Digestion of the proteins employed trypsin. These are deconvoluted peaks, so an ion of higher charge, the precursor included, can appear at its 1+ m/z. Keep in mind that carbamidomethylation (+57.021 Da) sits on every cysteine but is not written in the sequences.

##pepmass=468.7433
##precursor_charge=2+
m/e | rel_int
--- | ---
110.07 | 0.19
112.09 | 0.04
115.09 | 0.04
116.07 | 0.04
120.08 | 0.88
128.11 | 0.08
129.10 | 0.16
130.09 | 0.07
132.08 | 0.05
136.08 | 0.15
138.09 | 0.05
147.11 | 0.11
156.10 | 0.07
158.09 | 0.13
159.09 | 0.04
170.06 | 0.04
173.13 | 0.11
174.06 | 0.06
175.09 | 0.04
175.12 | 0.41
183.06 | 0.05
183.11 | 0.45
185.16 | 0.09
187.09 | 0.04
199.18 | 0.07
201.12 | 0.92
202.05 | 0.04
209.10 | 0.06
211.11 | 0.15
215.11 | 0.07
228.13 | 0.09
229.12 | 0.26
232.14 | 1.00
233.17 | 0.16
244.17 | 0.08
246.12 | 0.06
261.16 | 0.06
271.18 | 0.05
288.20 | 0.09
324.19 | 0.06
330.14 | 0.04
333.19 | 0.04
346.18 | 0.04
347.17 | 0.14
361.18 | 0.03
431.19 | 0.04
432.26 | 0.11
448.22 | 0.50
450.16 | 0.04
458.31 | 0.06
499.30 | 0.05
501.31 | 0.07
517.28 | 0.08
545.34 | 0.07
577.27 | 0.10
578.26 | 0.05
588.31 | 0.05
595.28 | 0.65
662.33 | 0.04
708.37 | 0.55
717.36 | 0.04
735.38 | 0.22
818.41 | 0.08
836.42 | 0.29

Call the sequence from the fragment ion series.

With m/z 468.7433 and charge 2+, the precursor has a neutral mass of 935.472 Da.

y series, C-terminal end first, starting from the mass of water plus a proton (19.018):
y1 175.12: +156.10 = R
y2 232.14: +57.02 = G
y3 347.17: +115.03 = D
y4 448.22: +101.05 = T
y5 595.28: +147.06 = F
y6 708.37: +113.09 = L/I
Mass difference, last y ion to MH+: 228.11 = a gap, perhaps D + L/I, or E + V, or M + P

Reading, N- to C-terminus: [gap 228.11]LFTDGR (unresolved stretches are given as masses). Each L may be isoleucine.

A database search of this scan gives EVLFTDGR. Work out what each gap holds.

228.11 Da is EV, whose residues add up to 228.111.
Total: 935.471 Da calculated, 935.472 Da from the precursor.

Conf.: very high, 99%
Annotated peaks: 112.09 imm R-NH3, 120.08 imm F, 158.09 y_1-NH3, 175.12 y_1, 201.12 a_2, 211.11 b_2-H2O, 215.11 y_2-NH3, 229.12 b_2, 232.14 y_2, 233.17 int LF-CO, 261.16 int LF, 324.19 b_3-H2O, 330.14 y_3-NH3, 346.18 y_6-NH3++, 347.17 y_3, 431.19 y_4-NH3, 448.22 y_4, 577.27 y_5-H2O, 578.26 y_5-NH3, 595.28 y_5, 708.37 y_6